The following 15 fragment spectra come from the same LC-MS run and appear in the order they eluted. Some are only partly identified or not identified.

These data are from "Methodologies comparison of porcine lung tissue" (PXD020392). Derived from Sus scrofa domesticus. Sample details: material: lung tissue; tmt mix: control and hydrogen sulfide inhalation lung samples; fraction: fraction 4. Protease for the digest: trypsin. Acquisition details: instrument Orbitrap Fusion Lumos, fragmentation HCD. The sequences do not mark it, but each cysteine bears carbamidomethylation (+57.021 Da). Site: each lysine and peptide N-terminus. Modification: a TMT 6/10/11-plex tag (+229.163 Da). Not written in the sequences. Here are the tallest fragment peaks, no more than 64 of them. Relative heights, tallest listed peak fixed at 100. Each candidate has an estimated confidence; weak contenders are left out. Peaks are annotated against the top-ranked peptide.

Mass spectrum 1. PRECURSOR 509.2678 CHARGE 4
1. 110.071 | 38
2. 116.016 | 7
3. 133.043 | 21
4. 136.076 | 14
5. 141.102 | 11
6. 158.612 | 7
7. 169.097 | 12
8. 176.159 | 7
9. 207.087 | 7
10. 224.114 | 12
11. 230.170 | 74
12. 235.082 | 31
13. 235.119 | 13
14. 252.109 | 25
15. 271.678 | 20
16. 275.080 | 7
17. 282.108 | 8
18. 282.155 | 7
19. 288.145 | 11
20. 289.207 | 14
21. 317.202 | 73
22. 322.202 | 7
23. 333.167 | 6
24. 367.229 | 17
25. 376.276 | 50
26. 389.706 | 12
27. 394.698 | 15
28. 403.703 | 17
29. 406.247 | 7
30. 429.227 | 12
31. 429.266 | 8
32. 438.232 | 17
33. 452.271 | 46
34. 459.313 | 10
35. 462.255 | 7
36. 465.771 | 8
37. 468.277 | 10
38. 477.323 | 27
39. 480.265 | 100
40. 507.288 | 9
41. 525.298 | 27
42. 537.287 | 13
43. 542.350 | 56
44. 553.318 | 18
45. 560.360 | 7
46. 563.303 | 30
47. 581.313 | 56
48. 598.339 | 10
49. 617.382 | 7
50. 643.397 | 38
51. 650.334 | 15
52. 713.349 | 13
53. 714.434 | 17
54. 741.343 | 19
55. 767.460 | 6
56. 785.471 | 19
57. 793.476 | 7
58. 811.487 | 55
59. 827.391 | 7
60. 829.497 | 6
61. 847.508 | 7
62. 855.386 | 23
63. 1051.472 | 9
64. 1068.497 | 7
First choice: none found
Precursor neutral mass: 2033.042 Da

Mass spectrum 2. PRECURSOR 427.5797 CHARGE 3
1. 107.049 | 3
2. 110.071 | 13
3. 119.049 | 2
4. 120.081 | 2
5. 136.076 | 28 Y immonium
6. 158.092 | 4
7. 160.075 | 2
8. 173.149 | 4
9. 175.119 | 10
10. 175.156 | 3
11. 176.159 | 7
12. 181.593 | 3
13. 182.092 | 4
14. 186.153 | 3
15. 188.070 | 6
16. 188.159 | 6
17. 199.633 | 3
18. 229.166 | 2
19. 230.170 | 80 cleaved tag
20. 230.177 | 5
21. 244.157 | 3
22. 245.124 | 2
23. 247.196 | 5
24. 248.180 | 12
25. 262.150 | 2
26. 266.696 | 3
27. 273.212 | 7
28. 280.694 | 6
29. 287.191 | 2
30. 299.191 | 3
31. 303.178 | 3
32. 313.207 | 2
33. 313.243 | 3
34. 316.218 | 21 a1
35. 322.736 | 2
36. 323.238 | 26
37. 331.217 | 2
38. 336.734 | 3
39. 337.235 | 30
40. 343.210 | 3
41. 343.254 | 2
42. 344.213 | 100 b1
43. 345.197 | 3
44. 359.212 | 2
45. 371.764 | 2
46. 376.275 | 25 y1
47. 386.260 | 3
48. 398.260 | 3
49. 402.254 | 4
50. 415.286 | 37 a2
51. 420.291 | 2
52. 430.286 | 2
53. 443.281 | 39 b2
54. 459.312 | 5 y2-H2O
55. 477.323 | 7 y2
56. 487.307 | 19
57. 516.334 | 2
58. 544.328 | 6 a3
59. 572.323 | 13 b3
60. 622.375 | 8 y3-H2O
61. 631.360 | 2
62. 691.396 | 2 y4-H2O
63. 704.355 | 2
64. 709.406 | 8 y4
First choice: NVES(-18.01)YTK (65%) / NVESYT(-18.01)K (20%) / none of these (15%)
Precursor neutral mass: 1279.717 Da

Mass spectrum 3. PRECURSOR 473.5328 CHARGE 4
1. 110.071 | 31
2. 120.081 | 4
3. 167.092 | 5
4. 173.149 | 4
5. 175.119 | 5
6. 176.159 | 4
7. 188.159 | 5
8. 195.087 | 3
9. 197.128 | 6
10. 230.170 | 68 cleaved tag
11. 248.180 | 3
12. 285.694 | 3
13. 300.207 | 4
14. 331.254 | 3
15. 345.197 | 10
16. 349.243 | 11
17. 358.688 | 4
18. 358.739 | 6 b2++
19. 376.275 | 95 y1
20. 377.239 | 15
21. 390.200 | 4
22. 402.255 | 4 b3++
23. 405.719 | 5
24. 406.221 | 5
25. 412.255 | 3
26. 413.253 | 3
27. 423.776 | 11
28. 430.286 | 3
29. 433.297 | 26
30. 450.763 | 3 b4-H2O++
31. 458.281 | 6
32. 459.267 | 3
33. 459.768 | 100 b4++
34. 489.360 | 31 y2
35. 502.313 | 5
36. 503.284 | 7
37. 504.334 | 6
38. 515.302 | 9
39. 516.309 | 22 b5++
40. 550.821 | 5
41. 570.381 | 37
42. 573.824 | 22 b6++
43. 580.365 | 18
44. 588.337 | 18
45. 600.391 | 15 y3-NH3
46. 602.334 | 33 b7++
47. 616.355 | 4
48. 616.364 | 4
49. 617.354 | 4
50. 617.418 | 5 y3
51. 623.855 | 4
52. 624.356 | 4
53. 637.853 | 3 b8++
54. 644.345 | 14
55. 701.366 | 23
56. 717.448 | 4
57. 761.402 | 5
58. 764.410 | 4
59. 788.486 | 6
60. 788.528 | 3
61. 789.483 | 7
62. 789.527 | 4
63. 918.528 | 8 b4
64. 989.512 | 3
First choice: KESDLN(+0.98)GAQIK (99%)
Molecular formula: C74[13C]12H146N17[15N]3O26
Precursor neutral mass: 1890.102 Da

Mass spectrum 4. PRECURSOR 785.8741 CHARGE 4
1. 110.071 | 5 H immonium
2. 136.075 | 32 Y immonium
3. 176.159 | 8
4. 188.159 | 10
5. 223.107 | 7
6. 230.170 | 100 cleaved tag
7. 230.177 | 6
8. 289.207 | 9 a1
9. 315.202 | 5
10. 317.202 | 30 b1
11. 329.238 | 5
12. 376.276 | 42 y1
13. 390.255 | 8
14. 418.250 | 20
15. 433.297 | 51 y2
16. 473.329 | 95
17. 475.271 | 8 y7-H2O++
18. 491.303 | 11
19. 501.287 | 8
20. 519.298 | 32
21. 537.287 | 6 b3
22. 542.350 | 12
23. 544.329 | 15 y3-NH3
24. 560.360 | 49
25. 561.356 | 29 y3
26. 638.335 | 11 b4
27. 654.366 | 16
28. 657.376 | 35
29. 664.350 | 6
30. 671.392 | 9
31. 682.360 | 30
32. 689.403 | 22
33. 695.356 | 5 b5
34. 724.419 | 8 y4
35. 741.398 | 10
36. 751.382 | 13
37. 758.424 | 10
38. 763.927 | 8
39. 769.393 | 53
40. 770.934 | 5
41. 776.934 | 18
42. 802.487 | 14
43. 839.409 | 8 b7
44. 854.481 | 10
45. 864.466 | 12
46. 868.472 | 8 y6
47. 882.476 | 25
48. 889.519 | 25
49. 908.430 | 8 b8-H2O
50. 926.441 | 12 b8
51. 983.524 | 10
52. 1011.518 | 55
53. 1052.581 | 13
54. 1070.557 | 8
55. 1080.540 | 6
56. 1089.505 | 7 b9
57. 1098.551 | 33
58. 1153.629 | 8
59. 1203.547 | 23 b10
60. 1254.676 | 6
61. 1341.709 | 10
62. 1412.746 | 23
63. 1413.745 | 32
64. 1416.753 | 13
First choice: SYGTGGSSYNPGSHGGYGGGSGVGSYQGK (90%)
Molecular formula: C129[13C]8H200N36[15N]2O47
Precursor neutral mass: 3139.467 Da

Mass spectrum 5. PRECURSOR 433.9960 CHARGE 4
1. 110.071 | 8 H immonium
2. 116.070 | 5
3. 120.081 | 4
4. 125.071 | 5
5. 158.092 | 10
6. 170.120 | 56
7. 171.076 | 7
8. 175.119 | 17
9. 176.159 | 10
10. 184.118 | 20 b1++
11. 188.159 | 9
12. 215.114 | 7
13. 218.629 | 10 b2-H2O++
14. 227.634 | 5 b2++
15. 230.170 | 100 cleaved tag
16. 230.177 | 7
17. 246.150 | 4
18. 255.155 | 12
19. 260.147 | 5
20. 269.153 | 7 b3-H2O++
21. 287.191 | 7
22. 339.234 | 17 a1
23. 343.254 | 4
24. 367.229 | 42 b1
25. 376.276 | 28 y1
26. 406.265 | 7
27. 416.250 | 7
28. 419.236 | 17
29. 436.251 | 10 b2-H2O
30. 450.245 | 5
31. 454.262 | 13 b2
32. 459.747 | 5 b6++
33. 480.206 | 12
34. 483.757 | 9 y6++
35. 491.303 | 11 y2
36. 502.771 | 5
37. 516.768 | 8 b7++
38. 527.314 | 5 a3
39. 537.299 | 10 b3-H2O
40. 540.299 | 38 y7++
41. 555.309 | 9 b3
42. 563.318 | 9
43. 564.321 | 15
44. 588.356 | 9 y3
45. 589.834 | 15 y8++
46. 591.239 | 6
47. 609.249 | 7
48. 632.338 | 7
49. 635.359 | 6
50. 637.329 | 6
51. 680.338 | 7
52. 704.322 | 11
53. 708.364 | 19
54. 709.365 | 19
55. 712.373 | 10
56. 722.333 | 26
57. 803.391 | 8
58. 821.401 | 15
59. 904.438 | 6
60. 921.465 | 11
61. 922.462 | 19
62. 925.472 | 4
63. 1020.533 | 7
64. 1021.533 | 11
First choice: HSTVLENLPDK and a sodium ion in place of a proton (+21.982 Da), position not fixed by the fragments (90%)
Precursor neutral mass: 1731.955 Da

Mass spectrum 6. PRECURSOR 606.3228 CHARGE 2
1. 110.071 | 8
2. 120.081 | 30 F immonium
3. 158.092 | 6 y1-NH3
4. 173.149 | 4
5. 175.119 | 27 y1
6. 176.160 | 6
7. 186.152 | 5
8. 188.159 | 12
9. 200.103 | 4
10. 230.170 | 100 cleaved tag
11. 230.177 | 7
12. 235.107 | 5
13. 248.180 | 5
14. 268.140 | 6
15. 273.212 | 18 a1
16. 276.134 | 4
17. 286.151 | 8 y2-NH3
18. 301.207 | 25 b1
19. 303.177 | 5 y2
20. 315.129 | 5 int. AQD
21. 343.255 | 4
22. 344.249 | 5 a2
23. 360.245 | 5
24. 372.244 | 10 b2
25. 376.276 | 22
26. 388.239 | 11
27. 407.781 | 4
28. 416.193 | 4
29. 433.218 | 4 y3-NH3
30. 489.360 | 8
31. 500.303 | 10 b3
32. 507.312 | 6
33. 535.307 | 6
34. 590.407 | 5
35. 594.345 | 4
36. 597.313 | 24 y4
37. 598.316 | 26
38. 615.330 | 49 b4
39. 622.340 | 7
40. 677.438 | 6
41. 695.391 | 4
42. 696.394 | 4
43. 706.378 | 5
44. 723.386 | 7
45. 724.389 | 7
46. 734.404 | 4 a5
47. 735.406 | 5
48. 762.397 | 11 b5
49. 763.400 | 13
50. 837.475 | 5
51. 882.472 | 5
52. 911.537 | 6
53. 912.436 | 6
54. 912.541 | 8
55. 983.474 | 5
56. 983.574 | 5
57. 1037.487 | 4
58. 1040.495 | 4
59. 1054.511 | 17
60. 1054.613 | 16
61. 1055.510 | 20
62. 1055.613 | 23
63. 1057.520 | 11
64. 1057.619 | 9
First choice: AAQDFFQR (99%)
Molecular formula: C52[13C]4H83N14[15N]O15
Precursor neutral mass: 1210.631 Da

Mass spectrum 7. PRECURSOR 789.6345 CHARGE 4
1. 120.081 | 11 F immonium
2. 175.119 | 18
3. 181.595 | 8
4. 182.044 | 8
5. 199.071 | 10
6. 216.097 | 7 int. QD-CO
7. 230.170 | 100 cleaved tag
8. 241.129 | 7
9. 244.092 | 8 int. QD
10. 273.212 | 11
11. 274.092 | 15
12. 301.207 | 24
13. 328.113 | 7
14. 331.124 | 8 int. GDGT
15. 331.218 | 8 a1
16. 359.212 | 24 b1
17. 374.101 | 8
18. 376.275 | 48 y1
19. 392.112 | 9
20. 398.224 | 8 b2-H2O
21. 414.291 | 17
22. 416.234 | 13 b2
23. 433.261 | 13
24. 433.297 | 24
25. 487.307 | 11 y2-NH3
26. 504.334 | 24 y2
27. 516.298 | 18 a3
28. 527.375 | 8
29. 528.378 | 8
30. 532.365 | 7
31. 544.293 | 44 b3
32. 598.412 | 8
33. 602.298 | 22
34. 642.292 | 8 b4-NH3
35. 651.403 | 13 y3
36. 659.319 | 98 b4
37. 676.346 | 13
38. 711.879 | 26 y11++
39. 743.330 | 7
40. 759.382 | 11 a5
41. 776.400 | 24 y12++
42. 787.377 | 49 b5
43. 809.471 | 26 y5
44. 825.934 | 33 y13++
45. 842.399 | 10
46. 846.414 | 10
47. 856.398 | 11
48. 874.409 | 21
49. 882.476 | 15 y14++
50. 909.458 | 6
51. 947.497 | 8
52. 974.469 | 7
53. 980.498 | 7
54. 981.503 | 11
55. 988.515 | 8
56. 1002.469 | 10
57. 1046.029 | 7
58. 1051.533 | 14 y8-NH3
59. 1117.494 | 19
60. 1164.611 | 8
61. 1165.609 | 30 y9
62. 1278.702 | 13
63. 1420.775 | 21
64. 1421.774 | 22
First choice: EGQDQTQ(+0.98)DMELVETRPSGDGTFQK (80%) / EGQDQTQDMELVETRPSGDGTFQK picked at isotope +1 (5%) / none of these (15%)
Precursor neutral mass: 3154.509 Da

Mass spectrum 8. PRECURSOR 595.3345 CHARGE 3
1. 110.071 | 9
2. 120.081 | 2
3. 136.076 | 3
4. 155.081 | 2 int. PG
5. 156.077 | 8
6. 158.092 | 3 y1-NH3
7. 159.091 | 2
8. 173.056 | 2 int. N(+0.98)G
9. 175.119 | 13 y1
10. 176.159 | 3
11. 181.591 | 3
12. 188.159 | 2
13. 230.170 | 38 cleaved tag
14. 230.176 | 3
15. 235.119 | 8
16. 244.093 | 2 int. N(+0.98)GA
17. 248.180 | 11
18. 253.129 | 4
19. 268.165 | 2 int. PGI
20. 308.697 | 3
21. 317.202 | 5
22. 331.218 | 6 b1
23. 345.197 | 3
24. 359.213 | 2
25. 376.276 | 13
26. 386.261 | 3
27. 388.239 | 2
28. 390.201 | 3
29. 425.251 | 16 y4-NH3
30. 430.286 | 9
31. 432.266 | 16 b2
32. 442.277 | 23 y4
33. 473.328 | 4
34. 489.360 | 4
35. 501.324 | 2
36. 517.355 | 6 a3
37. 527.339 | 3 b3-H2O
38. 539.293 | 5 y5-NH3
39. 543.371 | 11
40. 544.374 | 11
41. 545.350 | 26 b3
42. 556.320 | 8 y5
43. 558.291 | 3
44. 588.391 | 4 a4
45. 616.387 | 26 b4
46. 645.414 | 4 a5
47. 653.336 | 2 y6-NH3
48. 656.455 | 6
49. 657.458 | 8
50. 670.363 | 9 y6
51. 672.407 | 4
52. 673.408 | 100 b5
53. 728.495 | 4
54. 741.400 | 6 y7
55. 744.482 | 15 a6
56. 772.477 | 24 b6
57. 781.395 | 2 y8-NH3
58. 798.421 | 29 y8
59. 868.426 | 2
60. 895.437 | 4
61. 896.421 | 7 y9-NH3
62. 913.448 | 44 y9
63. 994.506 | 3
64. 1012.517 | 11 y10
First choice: TTLAGVVN(+0.98)GANNPGIR (90%)
Molecular formula: C73[13C]4H131N22[15N]O25
Precursor neutral mass: 1782.982 Da

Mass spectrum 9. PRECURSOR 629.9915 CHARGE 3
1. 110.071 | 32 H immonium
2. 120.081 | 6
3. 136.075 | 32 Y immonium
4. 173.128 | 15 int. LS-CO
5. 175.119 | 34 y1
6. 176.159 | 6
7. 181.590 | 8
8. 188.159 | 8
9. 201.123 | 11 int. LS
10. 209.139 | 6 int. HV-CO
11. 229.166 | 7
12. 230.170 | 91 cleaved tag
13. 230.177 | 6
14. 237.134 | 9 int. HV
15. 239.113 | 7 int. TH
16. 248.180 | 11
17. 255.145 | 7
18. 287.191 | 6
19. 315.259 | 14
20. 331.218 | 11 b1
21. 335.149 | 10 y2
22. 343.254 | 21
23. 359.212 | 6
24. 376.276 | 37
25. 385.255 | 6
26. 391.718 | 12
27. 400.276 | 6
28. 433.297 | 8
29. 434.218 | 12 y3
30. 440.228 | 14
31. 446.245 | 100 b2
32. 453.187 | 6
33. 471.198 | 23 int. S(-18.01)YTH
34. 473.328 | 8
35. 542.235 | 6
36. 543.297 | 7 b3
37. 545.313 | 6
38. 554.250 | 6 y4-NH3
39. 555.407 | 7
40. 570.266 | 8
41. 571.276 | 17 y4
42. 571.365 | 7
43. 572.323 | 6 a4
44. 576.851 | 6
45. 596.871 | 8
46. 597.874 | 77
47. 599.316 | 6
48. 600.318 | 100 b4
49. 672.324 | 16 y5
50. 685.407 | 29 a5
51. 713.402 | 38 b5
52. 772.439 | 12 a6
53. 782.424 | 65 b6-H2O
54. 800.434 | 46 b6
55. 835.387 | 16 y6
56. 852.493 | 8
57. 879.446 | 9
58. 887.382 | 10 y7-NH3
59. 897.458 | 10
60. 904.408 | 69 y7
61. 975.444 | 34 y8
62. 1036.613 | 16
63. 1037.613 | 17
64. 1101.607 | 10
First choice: TDPGLSIAS(-18.01)YTHVCR (90%)
Molecular formula: C79[13C]4H131N22[15N]O25S
Precursor neutral mass: 1886.953 Da

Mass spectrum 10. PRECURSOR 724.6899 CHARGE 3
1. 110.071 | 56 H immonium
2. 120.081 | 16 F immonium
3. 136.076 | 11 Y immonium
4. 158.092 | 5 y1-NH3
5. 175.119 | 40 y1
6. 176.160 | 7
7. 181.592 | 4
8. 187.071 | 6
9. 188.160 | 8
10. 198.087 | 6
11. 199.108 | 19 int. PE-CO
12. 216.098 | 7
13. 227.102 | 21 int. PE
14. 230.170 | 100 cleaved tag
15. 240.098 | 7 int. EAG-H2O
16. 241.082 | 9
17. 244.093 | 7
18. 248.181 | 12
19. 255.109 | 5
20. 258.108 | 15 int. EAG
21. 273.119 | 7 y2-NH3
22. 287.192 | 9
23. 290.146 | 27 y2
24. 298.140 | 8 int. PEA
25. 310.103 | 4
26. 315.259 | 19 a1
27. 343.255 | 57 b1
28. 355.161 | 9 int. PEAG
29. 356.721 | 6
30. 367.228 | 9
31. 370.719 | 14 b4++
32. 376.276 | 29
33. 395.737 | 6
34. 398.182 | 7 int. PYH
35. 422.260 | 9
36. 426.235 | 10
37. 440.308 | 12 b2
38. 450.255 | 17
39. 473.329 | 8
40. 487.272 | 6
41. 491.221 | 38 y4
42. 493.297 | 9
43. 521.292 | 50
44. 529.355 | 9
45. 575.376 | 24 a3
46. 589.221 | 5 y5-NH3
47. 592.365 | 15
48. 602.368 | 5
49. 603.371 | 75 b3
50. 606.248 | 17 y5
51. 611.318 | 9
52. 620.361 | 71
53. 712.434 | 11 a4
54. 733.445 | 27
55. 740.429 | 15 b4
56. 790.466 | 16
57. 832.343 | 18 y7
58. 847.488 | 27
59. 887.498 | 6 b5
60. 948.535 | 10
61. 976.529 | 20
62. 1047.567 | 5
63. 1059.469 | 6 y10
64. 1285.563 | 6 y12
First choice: IPYHFPEAGVPEN(+0.98)SNDR (95%)
Molecular formula: C94[13C]4H143N24[15N]O31
Precursor neutral mass: 2171.048 Da

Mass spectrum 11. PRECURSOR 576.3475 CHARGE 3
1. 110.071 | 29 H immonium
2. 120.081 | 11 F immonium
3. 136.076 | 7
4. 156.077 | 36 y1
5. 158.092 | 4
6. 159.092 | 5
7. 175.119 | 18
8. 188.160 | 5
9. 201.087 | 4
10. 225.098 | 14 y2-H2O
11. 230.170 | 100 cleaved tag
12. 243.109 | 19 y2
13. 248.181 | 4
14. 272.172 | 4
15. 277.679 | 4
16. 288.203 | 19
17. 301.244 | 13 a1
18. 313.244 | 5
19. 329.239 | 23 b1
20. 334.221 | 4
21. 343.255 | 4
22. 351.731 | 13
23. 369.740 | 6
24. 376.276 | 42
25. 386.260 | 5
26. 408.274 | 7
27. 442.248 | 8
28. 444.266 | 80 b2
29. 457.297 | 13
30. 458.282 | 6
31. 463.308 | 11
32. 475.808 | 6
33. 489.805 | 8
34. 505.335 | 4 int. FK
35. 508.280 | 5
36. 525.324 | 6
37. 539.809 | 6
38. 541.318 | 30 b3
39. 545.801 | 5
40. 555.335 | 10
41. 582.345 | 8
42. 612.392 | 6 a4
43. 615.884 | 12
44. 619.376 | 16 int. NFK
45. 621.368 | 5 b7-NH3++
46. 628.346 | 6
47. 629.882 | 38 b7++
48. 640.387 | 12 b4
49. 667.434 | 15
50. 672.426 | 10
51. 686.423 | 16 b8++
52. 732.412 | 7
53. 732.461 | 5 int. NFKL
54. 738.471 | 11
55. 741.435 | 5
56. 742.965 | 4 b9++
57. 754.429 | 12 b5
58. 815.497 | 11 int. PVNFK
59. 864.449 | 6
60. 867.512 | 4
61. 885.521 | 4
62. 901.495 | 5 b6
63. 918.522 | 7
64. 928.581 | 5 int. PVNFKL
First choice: VDPVNFKLLSH (99%)
Molecular formula: C75[13C]8H133N17[15N]2O20
Precursor neutral mass: 1726.021 Da

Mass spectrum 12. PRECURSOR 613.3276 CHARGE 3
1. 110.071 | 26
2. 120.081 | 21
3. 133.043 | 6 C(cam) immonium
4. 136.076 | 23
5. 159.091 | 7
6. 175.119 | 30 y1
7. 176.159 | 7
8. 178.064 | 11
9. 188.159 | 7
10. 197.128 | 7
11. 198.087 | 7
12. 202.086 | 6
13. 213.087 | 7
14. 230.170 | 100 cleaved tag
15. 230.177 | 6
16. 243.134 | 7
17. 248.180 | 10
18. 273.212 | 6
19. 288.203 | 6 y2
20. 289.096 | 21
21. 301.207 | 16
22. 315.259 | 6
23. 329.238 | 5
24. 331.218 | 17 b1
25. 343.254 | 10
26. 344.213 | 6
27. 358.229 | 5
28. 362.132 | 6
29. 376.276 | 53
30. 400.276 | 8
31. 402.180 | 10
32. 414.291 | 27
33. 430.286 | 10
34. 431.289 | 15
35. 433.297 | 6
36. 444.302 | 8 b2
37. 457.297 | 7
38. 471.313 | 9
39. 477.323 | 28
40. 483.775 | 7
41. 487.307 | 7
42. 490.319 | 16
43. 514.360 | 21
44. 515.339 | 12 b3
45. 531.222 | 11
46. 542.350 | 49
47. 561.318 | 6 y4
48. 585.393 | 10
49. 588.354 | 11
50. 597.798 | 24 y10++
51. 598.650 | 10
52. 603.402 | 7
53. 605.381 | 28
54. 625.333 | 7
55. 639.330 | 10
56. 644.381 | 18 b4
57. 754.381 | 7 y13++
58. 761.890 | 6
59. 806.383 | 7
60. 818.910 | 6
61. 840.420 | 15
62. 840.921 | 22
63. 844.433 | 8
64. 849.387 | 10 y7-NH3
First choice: TLAELNTPGELCIR, carrying a sodium ion in place of a proton (+21.982 Da) at an undetermined site (90%)
Precursor neutral mass: 1836.961 Da

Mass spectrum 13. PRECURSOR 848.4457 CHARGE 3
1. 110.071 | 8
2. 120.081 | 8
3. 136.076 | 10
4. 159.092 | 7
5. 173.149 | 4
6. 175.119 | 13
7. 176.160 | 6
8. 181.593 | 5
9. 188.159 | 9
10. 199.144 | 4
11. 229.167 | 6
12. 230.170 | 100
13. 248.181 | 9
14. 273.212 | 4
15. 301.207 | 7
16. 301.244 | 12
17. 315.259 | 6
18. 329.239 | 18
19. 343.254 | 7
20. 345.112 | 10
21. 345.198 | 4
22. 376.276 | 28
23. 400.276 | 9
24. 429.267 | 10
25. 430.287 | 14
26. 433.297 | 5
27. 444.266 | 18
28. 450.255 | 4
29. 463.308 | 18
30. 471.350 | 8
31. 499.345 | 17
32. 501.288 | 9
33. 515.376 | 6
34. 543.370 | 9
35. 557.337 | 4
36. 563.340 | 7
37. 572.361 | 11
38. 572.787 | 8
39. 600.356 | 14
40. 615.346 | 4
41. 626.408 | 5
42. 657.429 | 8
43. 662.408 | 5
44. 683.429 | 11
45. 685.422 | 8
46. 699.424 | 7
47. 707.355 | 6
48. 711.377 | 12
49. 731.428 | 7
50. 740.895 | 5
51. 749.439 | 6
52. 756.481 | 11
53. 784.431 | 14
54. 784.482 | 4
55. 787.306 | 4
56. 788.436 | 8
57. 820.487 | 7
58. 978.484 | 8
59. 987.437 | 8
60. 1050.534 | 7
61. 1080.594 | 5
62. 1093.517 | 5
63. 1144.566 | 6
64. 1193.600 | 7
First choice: no confident match
Precursor neutral mass: 2542.315 Da

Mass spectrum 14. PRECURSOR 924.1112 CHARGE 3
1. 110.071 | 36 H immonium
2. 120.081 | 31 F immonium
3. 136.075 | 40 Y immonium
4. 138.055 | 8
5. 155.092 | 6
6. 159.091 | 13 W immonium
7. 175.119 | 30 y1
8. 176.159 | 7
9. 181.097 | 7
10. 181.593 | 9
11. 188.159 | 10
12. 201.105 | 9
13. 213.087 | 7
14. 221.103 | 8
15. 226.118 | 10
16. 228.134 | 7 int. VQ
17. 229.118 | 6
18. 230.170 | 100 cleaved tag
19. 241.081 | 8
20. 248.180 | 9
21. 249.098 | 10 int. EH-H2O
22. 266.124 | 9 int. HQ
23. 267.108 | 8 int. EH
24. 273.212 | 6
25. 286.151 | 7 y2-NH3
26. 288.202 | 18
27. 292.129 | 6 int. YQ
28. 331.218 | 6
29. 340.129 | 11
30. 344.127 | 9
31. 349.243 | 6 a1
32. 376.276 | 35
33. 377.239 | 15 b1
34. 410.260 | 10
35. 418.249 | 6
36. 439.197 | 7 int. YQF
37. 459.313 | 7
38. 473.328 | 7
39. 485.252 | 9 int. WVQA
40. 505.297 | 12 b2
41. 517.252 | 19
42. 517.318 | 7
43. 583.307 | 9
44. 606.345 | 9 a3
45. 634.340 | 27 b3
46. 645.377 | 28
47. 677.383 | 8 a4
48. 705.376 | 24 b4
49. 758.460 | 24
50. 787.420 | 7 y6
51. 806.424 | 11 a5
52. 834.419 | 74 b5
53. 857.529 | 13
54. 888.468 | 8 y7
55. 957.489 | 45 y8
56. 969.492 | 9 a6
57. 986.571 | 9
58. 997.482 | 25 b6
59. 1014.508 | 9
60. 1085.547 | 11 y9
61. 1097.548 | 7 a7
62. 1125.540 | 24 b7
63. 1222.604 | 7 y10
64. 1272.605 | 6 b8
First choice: FQEAEYQFFEHQS(-18.01)TWVQAQR (85%) / none of these (15%)
Molecular formula: C125[13C]4H177N32[15N]O36
Precursor neutral mass: 2769.312 Da

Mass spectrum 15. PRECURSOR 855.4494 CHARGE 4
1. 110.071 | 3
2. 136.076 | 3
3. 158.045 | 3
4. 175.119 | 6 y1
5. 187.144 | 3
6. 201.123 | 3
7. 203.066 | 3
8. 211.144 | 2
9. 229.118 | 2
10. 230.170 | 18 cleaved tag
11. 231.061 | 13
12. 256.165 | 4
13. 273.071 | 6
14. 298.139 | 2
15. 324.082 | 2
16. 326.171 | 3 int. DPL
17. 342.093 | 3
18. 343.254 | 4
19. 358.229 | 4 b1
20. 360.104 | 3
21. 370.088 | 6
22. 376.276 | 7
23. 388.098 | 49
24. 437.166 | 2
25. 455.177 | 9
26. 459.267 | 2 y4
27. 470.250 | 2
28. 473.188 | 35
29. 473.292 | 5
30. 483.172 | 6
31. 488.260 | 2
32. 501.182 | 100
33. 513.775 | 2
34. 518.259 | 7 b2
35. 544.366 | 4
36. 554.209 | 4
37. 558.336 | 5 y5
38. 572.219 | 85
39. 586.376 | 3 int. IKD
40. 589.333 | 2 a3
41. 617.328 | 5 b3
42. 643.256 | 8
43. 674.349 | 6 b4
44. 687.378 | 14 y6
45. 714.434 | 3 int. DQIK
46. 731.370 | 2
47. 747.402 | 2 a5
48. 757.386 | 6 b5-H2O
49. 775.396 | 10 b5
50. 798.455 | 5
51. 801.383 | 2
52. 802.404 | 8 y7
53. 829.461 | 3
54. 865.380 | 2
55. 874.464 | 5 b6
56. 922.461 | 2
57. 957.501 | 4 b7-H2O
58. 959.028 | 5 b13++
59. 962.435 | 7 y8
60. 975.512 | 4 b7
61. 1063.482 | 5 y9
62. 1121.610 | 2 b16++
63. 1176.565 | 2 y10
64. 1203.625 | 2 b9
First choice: QCVGTVTLDQIKDPLDITCN(+0.98)EVQGVR picked at isotope +1 (90%)
Molecular formula: C139[13C]8H247N37[15N]2O49S2
Precursor neutral mass: 3417.768 Da (M+1 peak)